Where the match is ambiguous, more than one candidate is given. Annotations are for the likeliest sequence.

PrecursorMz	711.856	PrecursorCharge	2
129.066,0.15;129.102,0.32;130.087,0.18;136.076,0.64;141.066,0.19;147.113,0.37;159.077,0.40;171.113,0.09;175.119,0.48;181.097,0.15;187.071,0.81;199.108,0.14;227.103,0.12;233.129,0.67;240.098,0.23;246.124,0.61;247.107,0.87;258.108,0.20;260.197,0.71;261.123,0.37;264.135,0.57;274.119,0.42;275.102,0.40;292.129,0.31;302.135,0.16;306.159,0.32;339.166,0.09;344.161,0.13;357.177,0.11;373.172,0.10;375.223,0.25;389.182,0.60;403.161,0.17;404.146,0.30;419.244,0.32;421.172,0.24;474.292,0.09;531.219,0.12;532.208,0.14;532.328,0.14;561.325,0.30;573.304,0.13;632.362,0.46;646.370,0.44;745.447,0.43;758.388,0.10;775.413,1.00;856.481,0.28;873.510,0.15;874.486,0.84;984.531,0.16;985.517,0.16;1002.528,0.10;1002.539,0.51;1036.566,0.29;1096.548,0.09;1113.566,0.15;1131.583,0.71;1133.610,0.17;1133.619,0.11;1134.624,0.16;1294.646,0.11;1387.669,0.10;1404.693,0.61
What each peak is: 175.119 (y1), 306.159 (y2), 419.244 (y3), 532.328 (y4), 646.370 (y5), 775.413 (y6), 874.486 (y7), 1002.539 (y8), 1131.583 (y9), 1294.646 (y10), 292.129 (b2), 421.172 (b3), 758.388 (y6-NH3), 984.531 (y8-H2O), 985.517 (y8-NH3), 1113.566 (y9-H2O), 274.119 (b2-H2O), 275.102 (b2-NH3), 403.161 (b3-H2O), 404.146 (b3-NH3), 531.219 (b4-H2O), 532.208 (b4-NH3), 264.135 (a2), 240.098 (EQ-H2O internal), 258.108 (EQ internal), 339.166 (EQV-H2O internal), 357.177 (EQV internal), 136.076 (Imm-Y)
Interpretation: QYEQVENIIMR (0.99)
PTMs: none; Chemical formula: C61H99N17O20S; Calculated mass: 1421.6973 Da; Matched intensity: 46%; Cleavages seen: 10 of 10; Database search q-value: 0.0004; Protein: La protein homolog (LOC118273541, A0A2H1VAV5); Species: Spodoptera frugiperda; Precursor neutral mass: 1421.697 Da

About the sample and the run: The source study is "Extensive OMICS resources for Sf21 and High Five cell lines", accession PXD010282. The study covers Spodoptera frugiperda and Trichoplusia ni. The enzyme used for digestion was trypsin. Multiply charged fragments may be listed at their singly charged m/z, since the data were charge-deconvoluted.